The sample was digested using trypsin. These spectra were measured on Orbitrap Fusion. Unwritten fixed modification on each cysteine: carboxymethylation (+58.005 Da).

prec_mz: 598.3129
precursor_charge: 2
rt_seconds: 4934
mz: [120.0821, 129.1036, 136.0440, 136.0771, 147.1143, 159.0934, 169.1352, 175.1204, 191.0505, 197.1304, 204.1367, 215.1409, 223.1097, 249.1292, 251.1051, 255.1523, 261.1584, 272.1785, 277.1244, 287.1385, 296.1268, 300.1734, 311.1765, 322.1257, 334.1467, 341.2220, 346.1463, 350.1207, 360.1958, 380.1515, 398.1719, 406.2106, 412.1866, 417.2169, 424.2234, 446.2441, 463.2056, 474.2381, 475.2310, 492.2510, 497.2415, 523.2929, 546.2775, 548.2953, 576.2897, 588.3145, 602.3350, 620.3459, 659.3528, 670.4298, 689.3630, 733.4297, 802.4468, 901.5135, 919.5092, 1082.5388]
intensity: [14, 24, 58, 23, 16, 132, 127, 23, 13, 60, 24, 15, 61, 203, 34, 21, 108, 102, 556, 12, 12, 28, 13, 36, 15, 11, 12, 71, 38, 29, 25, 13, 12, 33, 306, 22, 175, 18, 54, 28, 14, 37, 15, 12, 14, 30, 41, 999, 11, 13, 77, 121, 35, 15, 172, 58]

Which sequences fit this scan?
LM[+31.9898]WIPVYGGK
Confidence: 90%

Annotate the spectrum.
620.3459 is y6, 277.1244 is b2, 424.2234 is y4, 249.1292 is a2, 463.2056 is b3, 919.5092 is y8, 159.0934 is Imm-W, 169.1352 is int PV-CO, 733.4297 is y7, 261.1584 is y3, 272.1785 is int WI-CO, 350.1207 is int M[+31.9898]W, 197.1304 is int PV, 1082.5388 is y9, 360.1958 is int PVY, 523.2929 is y5, 322.1257 is int M[+31.9898]W-CO, 417.2169 is int PVYG, 300.1734 is int WI, 204.1367 is y2, 129.1036 is y1-H2O, 136.0771 is Imm-Y, 474.2381 is int PVYGG, 147.1143 is y1, 576.2897 is b4, 406.2106 is y4-H2O, 548.2953 is a4

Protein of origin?
Collagen alpha-1(XIV) chain (A0A480LFD9), residues 675 to 684; it is shared, with other genes numbering 31.

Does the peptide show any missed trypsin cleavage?
No.

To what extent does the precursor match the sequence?
Since the calculated m/z is 598.3126, the error works out to +0.4 ppm.